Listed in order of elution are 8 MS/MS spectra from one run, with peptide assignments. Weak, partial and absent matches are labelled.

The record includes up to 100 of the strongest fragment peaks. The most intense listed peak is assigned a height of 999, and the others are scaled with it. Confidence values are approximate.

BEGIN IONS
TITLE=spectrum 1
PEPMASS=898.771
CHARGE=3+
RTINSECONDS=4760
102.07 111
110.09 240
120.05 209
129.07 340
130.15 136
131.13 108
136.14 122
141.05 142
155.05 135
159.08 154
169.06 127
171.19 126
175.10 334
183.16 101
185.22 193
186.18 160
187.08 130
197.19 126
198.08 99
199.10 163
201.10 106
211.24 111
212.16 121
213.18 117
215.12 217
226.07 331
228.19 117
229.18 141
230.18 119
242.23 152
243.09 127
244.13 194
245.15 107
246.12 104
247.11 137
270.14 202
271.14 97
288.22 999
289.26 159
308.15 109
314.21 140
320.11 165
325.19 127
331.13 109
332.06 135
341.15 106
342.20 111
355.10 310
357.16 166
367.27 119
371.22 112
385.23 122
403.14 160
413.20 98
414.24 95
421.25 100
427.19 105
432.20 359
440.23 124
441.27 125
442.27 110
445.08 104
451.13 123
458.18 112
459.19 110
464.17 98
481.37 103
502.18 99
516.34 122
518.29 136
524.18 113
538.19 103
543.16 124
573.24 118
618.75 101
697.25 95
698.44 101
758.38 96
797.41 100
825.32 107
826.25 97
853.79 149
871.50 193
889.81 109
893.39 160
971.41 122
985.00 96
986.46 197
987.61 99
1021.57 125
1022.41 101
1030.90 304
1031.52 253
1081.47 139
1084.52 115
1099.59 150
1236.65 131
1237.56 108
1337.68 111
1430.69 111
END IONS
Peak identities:
* 175.10 = y1
* 288.22 = y2
* 403.14 = y3
* 516.34 = y4
* 871.50 = y7
* 986.46 = y8
* 1099.59 = y9
* 1236.65 = y10
* 1430.69 = y12
* 1030.90 = y17++
* 159.08 = b2
* 141.05 = b2-H2O
* 971.41 = b9-NH3
* 270.14 = b3-H2O or y2-H2O
* 385.23 = y3-H2O or b4-NH3
* 110.09 = imm. H
* 136.14 = imm. Y
* 987.61 = y8 M+1
* 1237.56 = y10 M+1
Putative peptide: ASENMTPQEYIGHHLN[+0.9840]NLQLDLR (likely, 65%); alternatively ASENMTPQEYIGHHLNNLQ[+0.9840]LDLR (long shot, 30%)
Neutral mass: 2693.291 Da

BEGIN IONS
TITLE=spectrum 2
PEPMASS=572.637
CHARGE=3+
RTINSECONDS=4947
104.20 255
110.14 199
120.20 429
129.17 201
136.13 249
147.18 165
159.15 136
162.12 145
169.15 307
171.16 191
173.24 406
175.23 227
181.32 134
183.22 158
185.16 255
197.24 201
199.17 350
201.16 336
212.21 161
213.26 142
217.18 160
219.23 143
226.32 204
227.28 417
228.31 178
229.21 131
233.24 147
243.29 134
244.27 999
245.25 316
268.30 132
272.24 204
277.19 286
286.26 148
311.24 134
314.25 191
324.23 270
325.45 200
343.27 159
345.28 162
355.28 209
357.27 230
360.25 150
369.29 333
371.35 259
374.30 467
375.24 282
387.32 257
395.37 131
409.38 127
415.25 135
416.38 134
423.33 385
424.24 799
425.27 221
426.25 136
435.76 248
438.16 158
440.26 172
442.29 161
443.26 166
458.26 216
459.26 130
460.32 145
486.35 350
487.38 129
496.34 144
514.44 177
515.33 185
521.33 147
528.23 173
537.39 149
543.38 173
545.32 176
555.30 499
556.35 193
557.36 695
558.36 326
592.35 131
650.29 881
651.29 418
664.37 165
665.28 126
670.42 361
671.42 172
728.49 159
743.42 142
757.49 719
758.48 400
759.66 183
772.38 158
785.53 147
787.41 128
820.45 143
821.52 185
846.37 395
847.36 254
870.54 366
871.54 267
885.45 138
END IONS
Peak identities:
* 147.18 = y1
* 244.27 = y2
* 387.32 = y3
* 486.35 = y4
* 557.36 = y5
* 670.42 = y6
* 757.49 = y7
* 870.54 = y8
* 435.76 = y8++
* 277.19 = b2
* 424.24 = b3
* 521.33 = b4
* 650.29 = b5
* 846.37 = b7
* 129.17 = y1-H2O
* 120.20 = imm. F
* 425.27 = b3 M+1
* 487.38 = y4 M+1
* 558.36 = y5 M+1
* 651.29 = b5 M+1
* 671.42 = y6 M+1
* 758.48 = y7 M+1
* 847.36 = b7 M+1
Putative peptide: M[+15.9949]EFPEPVISIAVE[+14.0157]PK (very likely, 90%)
Neutral mass: 1714.889 Da

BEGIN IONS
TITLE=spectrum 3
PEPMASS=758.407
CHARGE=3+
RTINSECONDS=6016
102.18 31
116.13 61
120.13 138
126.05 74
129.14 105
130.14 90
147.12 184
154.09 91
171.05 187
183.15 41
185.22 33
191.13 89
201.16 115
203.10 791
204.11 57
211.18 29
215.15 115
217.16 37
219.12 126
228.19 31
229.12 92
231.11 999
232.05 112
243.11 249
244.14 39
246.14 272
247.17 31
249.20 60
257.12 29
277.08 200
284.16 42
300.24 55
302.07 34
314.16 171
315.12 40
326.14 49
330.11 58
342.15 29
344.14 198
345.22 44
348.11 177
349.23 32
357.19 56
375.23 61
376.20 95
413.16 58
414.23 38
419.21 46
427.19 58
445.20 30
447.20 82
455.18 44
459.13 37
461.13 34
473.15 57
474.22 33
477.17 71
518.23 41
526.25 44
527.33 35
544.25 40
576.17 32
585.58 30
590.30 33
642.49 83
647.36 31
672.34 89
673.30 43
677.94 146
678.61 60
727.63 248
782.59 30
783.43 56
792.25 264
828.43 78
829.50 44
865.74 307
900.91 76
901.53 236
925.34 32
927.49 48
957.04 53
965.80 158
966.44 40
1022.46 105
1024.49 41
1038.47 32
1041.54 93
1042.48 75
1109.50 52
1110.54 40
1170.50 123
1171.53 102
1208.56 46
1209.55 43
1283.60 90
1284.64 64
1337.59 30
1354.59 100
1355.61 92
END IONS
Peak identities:
* 147.12 = y1
* 246.14 = y2
* 375.23 = y3
* 672.34 = y6
* 828.43 = y7
* 927.49 = y8
* 1041.54 = y9
* 1170.50 = y10
* 1283.60 = y11
* 642.49 = y11++
* 1354.59 = y12
* 677.94 = y12++
* 727.63 = y13++
* 865.74 = y15++
* 965.80 = y17++
* 1022.46 = y18++
* 231.11 = b2
* 344.14 = b3
* 473.15 = b4
* 544.25 = b5
* 129.14 = y1-H2O
* 229.12 = y2-NH3
* 357.19 = y3-H2O
* 326.14 = b3-H2O
* 455.18 = b4-H2O
* 526.25 = b5-H2O
* 203.10 = a2
* 445.20 = a4
* 120.13 = imm. F
* 829.50 = y7 M+1
* 1042.48 = y9 M+1
* 1171.53 = y10 M+1
* 1284.64 = y11 M+1
* 1355.61 = y12 M+1
Putative peptide: SE[+14.0157]LEAFEVALENVRPTVEVK (very likely, 85%); alternatively none of these (long shot, 15%)
Neutral mass: 2272.199 Da

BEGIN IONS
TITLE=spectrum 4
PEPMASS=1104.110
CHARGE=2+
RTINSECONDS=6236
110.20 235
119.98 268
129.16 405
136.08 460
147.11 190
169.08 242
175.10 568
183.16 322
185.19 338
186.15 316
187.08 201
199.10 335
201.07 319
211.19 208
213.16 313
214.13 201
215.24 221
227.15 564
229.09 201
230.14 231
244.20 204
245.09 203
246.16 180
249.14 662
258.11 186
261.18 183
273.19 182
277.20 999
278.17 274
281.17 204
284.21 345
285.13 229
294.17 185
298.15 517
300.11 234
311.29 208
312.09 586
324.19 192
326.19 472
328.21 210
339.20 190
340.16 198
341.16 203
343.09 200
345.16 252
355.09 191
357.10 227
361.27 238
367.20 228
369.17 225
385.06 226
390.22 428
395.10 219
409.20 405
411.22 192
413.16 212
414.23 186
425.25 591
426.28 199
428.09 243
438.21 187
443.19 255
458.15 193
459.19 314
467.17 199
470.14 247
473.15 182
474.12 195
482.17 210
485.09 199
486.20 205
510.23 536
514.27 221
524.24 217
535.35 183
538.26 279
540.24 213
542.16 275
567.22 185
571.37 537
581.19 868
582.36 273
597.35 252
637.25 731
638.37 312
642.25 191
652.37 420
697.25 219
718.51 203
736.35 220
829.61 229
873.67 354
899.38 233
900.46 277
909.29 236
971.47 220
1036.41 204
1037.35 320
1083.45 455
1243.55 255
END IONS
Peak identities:
* 175.10 = y1
* 312.09 = y2
* 425.25 = y3
* 637.25 = y5
* 736.35 = y6
* 899.38 = y7
* 1036.41 = y8
* 277.20 = b2
* 390.22 = b3
* 294.17 = y2-H2O
* 443.19 = b4-H2O
* 249.14 = a2
* 540.24 = y4 or b5-H2O
* 873.67 = y15++ or b8
* 110.20 = imm. H
* 426.28 = y3 M+1
* 638.37 = y5 M+1
Putative peptide: YLLAPEVSALLHYVPDLHR via the M+1 peak (near certain, 99%)
Neutral mass: 2206.205 Da (M+1 peak)

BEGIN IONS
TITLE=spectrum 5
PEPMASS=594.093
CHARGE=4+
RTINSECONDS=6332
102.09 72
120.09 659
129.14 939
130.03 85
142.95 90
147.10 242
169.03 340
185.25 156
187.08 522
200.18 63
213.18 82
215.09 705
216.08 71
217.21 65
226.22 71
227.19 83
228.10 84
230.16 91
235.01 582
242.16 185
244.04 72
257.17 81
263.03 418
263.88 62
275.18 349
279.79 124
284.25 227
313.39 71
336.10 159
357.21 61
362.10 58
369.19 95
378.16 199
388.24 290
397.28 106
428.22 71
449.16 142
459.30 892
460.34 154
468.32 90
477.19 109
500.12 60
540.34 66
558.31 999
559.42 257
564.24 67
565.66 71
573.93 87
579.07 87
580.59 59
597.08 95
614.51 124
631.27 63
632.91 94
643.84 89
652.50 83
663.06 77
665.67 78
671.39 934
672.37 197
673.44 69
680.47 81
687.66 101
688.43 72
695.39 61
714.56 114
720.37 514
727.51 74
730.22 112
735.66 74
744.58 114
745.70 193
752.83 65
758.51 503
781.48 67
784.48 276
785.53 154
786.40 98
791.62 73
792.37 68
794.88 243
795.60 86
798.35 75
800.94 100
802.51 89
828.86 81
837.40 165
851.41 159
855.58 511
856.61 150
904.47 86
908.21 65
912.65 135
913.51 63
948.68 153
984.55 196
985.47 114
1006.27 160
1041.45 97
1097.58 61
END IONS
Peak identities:
* 794.88 = y13++
* 851.41 = y14++
* 908.21 = y15++
* 758.51 = y19+++
* 187.08 = b3++
* 828.86 = b14++
* 912.65 = y8-H2O
Putative peptide: TDRSVLLW[+31.9898]MPLVVIGLM[+15.9949]ILR (toss-up, 45%); alternatively TDRSVLLW[+31.9898]M[+15.9949]PLVVIGLMILR (long shot, 30%); alternatively TDRSVLLWM[+31.9898]PLVVIGLM[+15.9949]ILR (long shot, 10%); alternatively none of these (long shot, 15%)
Neutral mass: 2372.343 Da

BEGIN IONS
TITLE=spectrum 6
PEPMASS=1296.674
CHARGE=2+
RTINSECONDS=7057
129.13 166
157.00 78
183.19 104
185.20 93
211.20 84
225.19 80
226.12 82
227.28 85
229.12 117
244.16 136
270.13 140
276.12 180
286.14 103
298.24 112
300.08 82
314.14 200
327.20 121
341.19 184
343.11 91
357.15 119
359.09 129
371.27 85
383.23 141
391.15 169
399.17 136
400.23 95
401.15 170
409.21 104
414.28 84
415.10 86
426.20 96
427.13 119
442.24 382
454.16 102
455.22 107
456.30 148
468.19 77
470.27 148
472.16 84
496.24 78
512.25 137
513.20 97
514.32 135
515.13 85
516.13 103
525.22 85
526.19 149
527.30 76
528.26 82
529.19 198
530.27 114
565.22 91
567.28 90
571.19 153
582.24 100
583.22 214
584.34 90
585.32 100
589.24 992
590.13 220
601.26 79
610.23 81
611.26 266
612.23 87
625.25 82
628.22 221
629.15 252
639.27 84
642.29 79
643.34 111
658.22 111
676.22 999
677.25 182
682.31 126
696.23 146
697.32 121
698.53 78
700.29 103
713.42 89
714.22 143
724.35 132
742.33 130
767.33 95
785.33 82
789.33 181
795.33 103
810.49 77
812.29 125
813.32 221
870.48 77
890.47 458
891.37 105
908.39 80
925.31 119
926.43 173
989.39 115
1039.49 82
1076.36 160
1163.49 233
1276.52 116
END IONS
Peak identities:
* 276.12 = y2
* 391.15 = y3
* 589.24 = y5
* 676.22 = y6
* 789.33 = y7
* 890.47 = y8
* 989.39 = y9
* 1076.36 = y10
* 1163.49 = y11
* 1276.52 = y12
* 270.13 = b3
* 399.17 = b4
* 514.32 = b5
* 629.15 = b6
* 742.33 = b7
* 813.32 = b8
* 926.43 = b9
* 1039.49 = b10
* 571.19 = y5-H2O
* 658.22 = y6-H2O
* 496.24 = b5-H2O
* 611.26 = b6-H2O
* 724.35 = b7-H2O
* 795.33 = b8-H2O
* 908.39 = b9-H2O
* 601.26 = a6
* 714.22 = a7
* 785.33 = a8
* 590.13 = y5 M+1
* 677.25 = y6 M+1
* 891.37 = y8 M+1
Putative peptide: LGVEN[+0.9840]DIALLNYLSSVTLSPTDKE (very likely, 90%)
Neutral mass: 2591.333 Da

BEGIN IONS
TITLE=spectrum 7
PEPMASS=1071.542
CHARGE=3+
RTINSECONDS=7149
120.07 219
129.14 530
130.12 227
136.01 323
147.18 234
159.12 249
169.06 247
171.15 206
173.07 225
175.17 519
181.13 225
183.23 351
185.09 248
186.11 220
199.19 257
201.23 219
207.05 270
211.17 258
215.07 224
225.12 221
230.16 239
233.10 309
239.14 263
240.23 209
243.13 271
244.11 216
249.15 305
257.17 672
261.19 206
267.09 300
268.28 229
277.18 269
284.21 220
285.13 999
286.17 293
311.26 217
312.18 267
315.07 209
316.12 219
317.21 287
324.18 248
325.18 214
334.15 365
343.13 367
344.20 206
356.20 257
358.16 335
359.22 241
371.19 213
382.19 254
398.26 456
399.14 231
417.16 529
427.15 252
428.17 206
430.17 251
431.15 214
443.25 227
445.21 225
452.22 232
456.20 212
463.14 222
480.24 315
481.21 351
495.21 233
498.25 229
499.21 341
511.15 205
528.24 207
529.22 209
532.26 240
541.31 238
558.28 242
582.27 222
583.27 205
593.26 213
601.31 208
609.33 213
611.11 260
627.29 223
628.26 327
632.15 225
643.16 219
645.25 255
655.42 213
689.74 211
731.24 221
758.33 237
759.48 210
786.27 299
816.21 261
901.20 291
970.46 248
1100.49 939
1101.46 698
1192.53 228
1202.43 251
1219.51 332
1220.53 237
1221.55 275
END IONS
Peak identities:
* 175.17 = y1
* 417.16 = y3
* 532.26 = y4
* 645.25 = y5
* 1100.49 = y10
* 285.13 = b2
* 398.26 = b3
* 499.21 = b4
* 627.29 = b5
* 1219.51 = b10
* 1192.53 = b22++
* 628.26 = y5-NH3
* 481.21 = b4-H2O
* 257.17 = a2
* 267.09 = b2-H2O or y4++
* 758.33 = y6 or b6
* 136.01 = imm. Y
* 1101.46 = y10 M+1
* 1220.53 = b10 M+1
Putative peptide: [+42.0106]-ELLTQMGQLYGHVADELATPSSAILDIER (toss-up, 40%); alternatively none of these (toss-up, 60%)
Neutral mass: 3211.604 Da

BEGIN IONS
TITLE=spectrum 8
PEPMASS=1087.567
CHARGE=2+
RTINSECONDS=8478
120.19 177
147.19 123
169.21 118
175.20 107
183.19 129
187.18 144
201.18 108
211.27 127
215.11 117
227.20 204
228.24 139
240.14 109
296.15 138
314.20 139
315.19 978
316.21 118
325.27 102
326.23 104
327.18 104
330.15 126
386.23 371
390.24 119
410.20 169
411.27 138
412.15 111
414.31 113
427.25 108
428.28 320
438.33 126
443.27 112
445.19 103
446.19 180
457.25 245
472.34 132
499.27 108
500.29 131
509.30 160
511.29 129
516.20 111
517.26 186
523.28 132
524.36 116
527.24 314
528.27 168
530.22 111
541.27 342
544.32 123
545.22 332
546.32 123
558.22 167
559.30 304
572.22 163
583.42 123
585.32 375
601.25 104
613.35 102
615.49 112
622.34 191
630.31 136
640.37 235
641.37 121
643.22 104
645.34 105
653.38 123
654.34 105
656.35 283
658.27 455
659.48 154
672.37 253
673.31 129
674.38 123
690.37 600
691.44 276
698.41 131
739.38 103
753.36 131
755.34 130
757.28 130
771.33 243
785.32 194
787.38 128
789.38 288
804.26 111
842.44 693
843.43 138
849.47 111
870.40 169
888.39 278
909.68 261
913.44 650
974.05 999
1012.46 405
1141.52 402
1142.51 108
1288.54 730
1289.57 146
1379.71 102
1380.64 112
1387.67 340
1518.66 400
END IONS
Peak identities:
* 147.19 = y1
* 315.19 = y3
* 386.23 = y4
* 457.25 = y5
* 528.27 = y6
* 585.32 = y7
* 656.35 = y8
* 785.32 = y9
* 842.44 = y10
* 913.44 = y11
* 1012.46 = y12
* 1141.52 = y13
* 1288.54 = y14
* 1387.67 = y15
* 187.18 = b2
* 327.18 = b4
* 414.31 = b5
* 527.24 = b6
* 640.37 = b7
* 787.38 = b8
* 1518.66 = b15
* 511.29 = y6-NH3
* 509.30 = b6-H2O
* 622.34 = b7-H2O
* 499.27 = a6
* 120.19 = imm. F
* 641.37 = b7 M+1
* 843.43 = y10 M+1
* 1142.51 = y13 M+1
* 1289.57 = y14 M+1
Putative peptide: VST[-18.0106]GSLIM[+15.9949]VFEVAGEAGAAAPAK (long shot, 35%); alternatively VSTGS[-18.0106]LIM[+15.9949]VFEVAGEAGAAAPAK (long shot, 35%); alternatively VS[-18.0106]TGSLIM[+15.9949]VFEVAGEAGAAAPAK (long shot, 10%); alternatively none of these (long shot, 20%)
Neutral mass: 2173.119 Da

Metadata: Material from Salmonella phage SPN3US was analysed. Experimental condition: material: cells; medium: M9CA medium with glucose. Enzyme used for proteolysis: trypsin. The spectra were recorded on Orbitrap Fusion Lumos. Fragment tolerance: 0.5 m/z.